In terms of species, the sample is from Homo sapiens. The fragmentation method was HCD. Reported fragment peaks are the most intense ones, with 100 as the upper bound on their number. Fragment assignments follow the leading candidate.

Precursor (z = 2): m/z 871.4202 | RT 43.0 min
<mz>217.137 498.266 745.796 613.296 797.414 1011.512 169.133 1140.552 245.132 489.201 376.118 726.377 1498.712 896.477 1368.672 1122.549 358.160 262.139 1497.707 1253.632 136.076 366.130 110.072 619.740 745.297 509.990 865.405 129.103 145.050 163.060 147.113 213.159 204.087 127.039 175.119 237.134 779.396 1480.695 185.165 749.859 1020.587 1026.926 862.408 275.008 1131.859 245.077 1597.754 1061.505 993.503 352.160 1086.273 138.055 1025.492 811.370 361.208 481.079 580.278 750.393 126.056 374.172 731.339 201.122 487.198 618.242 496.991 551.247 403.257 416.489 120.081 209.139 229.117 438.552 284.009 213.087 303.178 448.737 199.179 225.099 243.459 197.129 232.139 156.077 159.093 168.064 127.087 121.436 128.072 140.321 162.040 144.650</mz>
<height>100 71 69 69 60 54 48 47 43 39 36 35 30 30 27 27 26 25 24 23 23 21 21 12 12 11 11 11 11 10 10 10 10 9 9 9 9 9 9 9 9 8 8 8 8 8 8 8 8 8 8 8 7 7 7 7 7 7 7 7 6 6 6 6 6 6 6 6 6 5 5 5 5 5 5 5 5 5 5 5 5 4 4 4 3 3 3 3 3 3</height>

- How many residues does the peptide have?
  15 residues in total.

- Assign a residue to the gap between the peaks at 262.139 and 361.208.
  The spacing comes out at 99.069. That corresponds to valine (V), residue mass 99.068.

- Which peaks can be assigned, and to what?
  147.113 [y1+ +K], 262.139 [y2+ +D], 361.208 [y3+ +V], 498.266 [y4+ +H], 613.296 [y5+ +D], 726.377 [y6+ +L], 797.414 [y7+ +A], 896.477 [y8+ +V], 1011.512 [y9+ +D], 1140.552 [y10+ +E], 1253.632 [y11+ +L], 1368.672 [y12+ +D], 1497.707 [y13+ +E], 245.132 [b2+ +IM], 374.172 [b3+ +E], 489.201 [b4+ +D], 1480.695 [b13+], 129.103 [y1-H2O+], 779.396 [y7-H2O+], 993.503 [y9-H2O+], 1122.549 [y10-H2O+], 217.137 [a2+], 862.408 [prec-H2O++], 201.122 [int DL-CO], 209.139 [int HV-CO], 229.117 [int DL], 237.134 [int HV], 245.077 [int ED], 352.160 [int DHV], 358.160 [int EDL], 376.118 [int MED], 110.072 [immonium H], 1498.712 [y13+ isotope]

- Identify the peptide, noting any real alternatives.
  IMEDLEDVALDHVDK (confidence 99%)

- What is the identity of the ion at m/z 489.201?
  Ion: b4+. m/z: 489.201. Corresponds to the first 4 residues (IMED), charge 1+.